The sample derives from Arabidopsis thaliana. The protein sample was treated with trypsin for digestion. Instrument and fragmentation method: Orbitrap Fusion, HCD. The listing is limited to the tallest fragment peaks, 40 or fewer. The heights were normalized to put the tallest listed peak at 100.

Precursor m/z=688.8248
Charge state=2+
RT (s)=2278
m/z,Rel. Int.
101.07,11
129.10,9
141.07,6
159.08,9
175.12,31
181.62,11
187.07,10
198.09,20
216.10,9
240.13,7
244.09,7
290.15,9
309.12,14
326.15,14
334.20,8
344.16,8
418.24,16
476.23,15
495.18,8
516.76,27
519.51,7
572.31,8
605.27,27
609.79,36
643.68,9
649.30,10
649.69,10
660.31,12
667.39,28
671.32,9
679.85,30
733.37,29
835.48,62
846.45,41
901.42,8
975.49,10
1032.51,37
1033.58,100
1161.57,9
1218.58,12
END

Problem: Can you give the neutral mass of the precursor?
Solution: Neutral mass: 1375.635 Da; formula: (m/z − 1.00728) × 2.

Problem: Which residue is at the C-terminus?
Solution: Arginine [R].

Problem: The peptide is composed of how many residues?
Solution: Length: 12 residues.

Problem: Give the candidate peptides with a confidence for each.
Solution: GTGEGELKEWDR (confident)

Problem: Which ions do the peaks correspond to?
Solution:
- y1, 175.12
- y2, 290.15
- y3, 476.23
- y4, 605.27
- y5, 733.37
- y6, 846.45
- y7, 975.49
- y8, 1032.51
- y8^2, 516.76
- y9, 1161.57
- y10, 1218.58
- y10^2, 609.79
- y11^2, 660.31
- b2, 159.08
- b3, 216.10
- b9, 901.42
- b2-18, 141.07
- b3-18, 198.09
- GE internal, 187.07
- GEG internal, 244.09

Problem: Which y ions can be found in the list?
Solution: y1, y2, y3, y4, y5, y6, y7, y8, y9, y10 and y11.

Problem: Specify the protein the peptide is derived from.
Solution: Linoleate 9S-lipoxygenase 1 (LOX1, Q06327), residues 187 to 198 (shared; other genes: 2).

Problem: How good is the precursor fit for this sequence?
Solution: Theory gives m/z 688.8257; the error is then -1.3 ppm.